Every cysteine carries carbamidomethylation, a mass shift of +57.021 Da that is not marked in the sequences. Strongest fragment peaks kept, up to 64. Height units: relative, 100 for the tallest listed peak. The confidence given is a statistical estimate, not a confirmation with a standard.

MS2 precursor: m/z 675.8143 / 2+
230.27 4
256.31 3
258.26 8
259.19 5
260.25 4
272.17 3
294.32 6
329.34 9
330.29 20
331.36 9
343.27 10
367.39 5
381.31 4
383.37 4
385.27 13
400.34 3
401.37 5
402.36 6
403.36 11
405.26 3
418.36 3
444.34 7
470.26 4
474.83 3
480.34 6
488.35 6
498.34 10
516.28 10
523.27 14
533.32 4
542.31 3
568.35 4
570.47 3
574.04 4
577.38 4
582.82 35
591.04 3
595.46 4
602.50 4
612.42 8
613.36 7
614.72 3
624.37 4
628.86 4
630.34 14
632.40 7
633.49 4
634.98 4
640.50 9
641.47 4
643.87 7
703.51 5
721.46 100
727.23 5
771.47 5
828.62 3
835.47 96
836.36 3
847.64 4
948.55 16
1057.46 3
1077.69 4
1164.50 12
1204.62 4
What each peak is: y2 at 294.32, y4 at 523.27, y5 at 624.37, y6 at 721.46, y7 at 835.47, y7(2+) at 418.36, y8 at 948.55, y8(2+) at 474.83, y9 at 1077.69, y10 at 1164.50, y10(2+) at 582.82, y11(2+) at 632.40, b4 at 403.36, b5 at 516.28, b6 at 630.34, b8 at 828.62, b10 at 1057.46, b11 at 1204.62, y3-NH3 at 405.26, b3-H2O at 256.31, b4-H2O at 385.27, b5-H2O at 498.34, b6-H2O at 612.42, a5 at 488.35, y7 isotope at 836.36
Best match: SVSEINPTTQM[+15.9949]K
How sure: 99%
Mods: oxidation on M11
Elemental formula: C55H95N15O22S
Calculated monoisotopic mass: 1349.6497 Da
Intensity explained: 65%
Bond coverage: 10 of 11
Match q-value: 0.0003
Organism: Homo sapiens
Residues whose order the peaks leave open: T9-Q10

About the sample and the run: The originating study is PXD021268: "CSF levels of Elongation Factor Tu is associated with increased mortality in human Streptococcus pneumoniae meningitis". The sample originates from Homo sapiens. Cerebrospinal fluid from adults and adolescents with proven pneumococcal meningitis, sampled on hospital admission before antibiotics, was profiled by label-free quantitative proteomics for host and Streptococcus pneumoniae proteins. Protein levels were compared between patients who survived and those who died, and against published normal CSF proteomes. Recorded for this sample: material: cerebrospinal fluid; clinical group: pneumococcal meningitis; time: hospital admission, before antibiotics. Proteolytic enzyme: trypsin. Acquisition: CID on LTQ Orbitrap. MS2 resolution: low (0.5 m/z tolerance).